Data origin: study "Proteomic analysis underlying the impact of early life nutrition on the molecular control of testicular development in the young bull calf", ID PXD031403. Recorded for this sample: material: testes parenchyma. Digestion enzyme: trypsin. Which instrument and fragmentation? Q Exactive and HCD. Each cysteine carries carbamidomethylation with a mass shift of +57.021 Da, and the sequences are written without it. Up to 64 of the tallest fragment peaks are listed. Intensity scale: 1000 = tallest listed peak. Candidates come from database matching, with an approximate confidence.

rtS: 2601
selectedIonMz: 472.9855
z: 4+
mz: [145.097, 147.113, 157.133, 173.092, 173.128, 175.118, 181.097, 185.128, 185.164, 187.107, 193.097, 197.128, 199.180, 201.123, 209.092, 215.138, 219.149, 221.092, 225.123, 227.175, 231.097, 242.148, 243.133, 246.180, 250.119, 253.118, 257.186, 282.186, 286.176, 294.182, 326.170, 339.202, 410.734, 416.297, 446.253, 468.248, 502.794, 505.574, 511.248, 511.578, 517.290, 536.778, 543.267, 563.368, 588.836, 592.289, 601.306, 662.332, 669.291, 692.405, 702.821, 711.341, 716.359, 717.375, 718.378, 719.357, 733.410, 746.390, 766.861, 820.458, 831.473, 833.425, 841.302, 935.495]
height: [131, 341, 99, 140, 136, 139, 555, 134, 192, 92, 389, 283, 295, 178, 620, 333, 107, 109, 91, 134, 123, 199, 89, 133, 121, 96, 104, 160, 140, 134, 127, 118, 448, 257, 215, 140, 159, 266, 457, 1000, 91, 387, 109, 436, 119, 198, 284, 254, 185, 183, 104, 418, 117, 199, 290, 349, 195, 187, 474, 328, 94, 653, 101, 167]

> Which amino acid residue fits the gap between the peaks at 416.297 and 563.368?
Gap 147.071: phenylalanine (F), residue mass 147.068.

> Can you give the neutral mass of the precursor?
1887.913 Da [(m/z − 1.00728) × 4].

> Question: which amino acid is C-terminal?
K, that is, lysine.

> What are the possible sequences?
{"EPIQGYEHNEEFLRK": "almost certain"}

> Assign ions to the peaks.
147.113 → y1
209.092 → b2-H2O
282.186 → y4²⁺
339.202 → int PIQ
416.297 → y3
468.248 → b4
536.778 → y8²⁺
563.368 → y4
592.289 → y9-H2O²⁺
601.306 → y9²⁺
692.405 → y5
702.821 → y11-NH3²⁺
711.341 → y11²⁺
766.861 → y12-NH3²⁺
935.495 → y7

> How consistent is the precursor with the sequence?
Theoretical m/z 472.9852; mass error +0.7 ppm.

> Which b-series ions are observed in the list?
b4.

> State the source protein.
Multifunctional methyltransferase subunit TRM112-like protein (TRMT112, Q2KIA2), residues 69 to 83.

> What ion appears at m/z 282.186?
It is y4²⁺ at m/z 282.186: the last 4 residues (FLRK), charge 2+.